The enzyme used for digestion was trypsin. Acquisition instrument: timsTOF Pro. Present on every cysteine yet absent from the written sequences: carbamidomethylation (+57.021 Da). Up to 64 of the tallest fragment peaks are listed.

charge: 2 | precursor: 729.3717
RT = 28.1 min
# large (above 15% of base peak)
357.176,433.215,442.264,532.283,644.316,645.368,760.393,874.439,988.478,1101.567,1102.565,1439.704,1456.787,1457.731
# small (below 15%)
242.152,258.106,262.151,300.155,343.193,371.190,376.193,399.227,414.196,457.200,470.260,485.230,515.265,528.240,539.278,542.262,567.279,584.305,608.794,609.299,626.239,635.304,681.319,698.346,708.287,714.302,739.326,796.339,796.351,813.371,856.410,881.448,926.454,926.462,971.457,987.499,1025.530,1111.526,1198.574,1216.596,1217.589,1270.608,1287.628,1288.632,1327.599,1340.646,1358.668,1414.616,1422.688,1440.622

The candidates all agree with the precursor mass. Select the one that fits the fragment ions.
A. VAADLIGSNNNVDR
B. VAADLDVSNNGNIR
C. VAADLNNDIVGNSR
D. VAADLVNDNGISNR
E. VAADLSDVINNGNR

Pick C, VAADLNNDIVGNSR. The b and y ion matches total 10 for A, 10 for B, 22 for C, 11 for D and 10 for E.

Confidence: very high, 99%
Identified fragments:
242.152 → b3
258.106 → internal AAD
262.151 → y2
300.155 → internal ADL
357.176 → b4
371.190 → internal AADL
376.193 → y3
414.196 → internal ADLN
433.215 → y4
442.264 → a5
457.200 → internal DLNN
470.260 → b5
532.283 → y5
567.279 → b6-NH3
584.305 → b6
608.794 → y11^2
609.299 → y11^2+i
635.304 → y12-H2O^2
644.316 → y12^2
645.368 → y6
681.319 → b7-NH3
698.346 → b7
760.393 → y7
796.351 → b8-NH3
813.371 → b8
874.439 → y8
926.454 → b9
971.457 → y9-NH3
988.478 → y9
1025.530 → b10
1101.567 → y10
1102.565 → y10+i
1198.574 → y11-H2O
1216.596 → y11
1217.589 → y11+i
1270.608 → y12-NH3
1287.628 → y12
1288.632 → y12+i
1340.646 → y13-H2O
1358.668 → y13
1457.731 → prec